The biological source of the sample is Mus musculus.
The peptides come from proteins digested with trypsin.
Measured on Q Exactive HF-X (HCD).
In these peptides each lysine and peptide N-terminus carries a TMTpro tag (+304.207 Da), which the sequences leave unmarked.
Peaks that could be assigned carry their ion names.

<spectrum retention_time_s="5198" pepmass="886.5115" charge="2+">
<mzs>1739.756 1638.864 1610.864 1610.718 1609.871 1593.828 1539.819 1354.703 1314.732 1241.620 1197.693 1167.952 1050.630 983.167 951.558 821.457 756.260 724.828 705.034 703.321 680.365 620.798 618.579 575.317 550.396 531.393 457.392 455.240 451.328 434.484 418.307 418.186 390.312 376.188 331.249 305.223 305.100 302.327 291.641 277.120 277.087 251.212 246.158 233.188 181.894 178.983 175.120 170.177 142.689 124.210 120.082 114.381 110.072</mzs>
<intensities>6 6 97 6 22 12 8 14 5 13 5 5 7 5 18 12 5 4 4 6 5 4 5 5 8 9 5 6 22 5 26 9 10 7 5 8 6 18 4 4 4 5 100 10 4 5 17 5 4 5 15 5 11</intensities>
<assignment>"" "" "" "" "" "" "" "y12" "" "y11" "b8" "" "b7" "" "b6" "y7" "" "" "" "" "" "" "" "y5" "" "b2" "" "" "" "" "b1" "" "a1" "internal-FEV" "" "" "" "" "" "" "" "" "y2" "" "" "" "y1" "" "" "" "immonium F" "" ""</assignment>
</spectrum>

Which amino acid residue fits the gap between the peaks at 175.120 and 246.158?
The gap comes to 71.038. The residue that fits is alanine (A), residue mass 71.037.

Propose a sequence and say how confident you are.
LLGSFEVFITDAR
Posterior probability: 99%

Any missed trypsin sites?
Zero.